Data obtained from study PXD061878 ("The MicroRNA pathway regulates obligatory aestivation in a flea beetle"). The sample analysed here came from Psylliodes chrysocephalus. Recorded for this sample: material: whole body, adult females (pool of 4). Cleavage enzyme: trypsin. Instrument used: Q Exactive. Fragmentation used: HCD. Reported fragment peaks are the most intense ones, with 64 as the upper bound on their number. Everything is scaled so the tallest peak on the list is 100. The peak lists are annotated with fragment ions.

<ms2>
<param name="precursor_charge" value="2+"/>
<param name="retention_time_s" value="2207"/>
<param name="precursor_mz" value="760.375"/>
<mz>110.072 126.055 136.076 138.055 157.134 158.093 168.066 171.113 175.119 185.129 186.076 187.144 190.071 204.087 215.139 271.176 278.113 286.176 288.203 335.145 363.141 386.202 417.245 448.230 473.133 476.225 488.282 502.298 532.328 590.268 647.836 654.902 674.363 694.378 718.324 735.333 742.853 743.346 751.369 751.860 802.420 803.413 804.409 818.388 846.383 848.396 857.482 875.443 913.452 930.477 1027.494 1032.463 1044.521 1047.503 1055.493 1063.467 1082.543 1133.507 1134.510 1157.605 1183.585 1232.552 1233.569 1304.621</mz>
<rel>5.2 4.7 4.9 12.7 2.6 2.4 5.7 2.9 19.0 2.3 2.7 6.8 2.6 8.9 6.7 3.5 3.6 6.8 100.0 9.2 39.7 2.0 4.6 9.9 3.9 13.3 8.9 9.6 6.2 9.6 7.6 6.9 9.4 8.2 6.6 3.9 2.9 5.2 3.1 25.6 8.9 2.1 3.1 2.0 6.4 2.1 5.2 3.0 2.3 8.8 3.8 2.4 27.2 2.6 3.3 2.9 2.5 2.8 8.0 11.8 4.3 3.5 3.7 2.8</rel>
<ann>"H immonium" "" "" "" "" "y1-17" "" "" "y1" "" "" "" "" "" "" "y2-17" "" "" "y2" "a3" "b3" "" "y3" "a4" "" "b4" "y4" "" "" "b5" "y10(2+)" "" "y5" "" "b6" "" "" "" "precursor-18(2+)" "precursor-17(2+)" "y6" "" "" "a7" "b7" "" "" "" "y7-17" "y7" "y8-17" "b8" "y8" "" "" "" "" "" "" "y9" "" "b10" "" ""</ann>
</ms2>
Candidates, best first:
1) (-17.03)-QNHLNQQWAELR [99%]
Mods: cyclisation to pyroglutamate on the N-terminus
Molecular formula: C66H98N22O20
Matched intensity: 67%